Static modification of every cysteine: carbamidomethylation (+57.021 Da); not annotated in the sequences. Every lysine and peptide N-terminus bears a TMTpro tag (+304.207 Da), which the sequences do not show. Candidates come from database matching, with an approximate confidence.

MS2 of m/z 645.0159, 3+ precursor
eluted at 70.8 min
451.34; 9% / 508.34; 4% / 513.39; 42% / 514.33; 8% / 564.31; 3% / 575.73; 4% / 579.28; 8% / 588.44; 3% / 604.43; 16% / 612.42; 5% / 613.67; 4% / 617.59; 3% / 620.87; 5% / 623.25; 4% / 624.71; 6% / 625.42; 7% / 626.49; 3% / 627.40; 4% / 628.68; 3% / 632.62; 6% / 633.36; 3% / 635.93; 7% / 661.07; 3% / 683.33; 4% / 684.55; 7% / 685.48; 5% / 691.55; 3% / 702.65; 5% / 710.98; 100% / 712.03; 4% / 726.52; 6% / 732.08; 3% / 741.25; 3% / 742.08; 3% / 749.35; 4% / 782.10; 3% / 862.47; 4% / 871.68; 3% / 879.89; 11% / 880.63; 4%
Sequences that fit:
1) IMAEICNANVPQIR (fairly confident, 90%)
Modifications: only the fixed ones | Chemical formula: C76[13C]7H142N22[15N]2O24S2 | Calculated monoisotopic mass: 1932.0246 Da | Error: +0.7 ppm | Cleavages seen: 5 of 13 | Protein match: Beta-catenin-like protein 1 (CTNNBL1, Q8WYA6) | Neutral mass: 1932.026 Da | Peptide ends: one end was not made by the enzyme
Peak annotations:
m/z 710.98: b10 2+
m/z 513.39: y4
m/z 604.43: b8 2+
m/z 879.89: b13 2+
m/z 514.33: y4 13C
m/z 726.52: y6
m/z 612.42: y5
m/z 862.47: b5

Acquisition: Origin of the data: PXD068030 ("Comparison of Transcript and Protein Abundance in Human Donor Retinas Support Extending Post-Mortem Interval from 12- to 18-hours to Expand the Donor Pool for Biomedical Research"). The sample was sourced from Homo sapiens. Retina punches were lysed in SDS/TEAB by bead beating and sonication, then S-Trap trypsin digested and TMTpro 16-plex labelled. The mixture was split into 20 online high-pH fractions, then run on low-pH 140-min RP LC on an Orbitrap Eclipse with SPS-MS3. Conditions of this sample: material: retina (macular punch inferior to fovea); mixed in multiplex: post-mortem interval 12 h and 18 h, 7 donors; fraction: high pH fraction 29% acetonitrile. The proteins underwent trypsin digestion. Acquisition details: instrument Orbitrap Eclipse, fragmentation CID. Low-resolution MS/MS; allow 0.5 m/z on fragment masses.